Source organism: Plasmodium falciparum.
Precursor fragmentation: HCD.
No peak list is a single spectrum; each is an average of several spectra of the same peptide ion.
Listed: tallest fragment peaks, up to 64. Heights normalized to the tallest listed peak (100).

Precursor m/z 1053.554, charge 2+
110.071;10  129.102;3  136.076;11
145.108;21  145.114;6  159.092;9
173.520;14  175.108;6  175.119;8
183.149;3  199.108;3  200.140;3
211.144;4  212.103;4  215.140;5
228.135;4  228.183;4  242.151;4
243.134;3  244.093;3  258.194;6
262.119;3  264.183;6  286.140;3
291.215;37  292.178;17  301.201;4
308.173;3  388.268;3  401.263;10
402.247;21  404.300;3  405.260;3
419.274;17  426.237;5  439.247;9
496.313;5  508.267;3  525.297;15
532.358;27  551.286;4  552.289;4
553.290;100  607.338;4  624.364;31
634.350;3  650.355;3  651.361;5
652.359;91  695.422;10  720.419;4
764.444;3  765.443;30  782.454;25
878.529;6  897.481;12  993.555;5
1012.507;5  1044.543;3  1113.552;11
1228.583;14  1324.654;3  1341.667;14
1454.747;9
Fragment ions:
y1 +K[iTRAQ4plex] 291.22
y2 +Q 419.27
y3 +L 532.36
y4 +Y 695.42
y5 +S 782.45
y6 +D 897.48
y7 +D 1012.51
y8 +T 1113.55
y9 +D 1228.58
y10 +I 1341.67
y11 +I 1454.75
b1 +[iTRAQ4plex]-F 292.18
b2 +F 439.25
b3 +N 553.29
b4 +V 652.36
b5 +I 765.44
b6 +I 878.53
b7 +D 993.56
b10 +TDD 1324.65
y2-18 401.26
y2-17 402.25
y5-18 764.44
b4-18 634.35
a1 264.18
a3 525.30
a4 624.36
precursor-18^2 1044.54
internal LQ 242.15
internal FN 262.12
imm Y 136.08
intact tag 145.11
Putative peptide: [iTRAQ4plex]-FFNVIIDTDDSYLQK[iTRAQ4plex]
Match confidence: 99%
Close rivals: nothing close
Mods: an iTRAQ 4-plex tag on the N-terminus and an iTRAQ 4-plex tag on K15
Chemical formula: C92[13C]6H148N20[15N]2O29
Monoisotopic mass: 2105.0925 Da
Backbone bonds with an ion: 14 of 14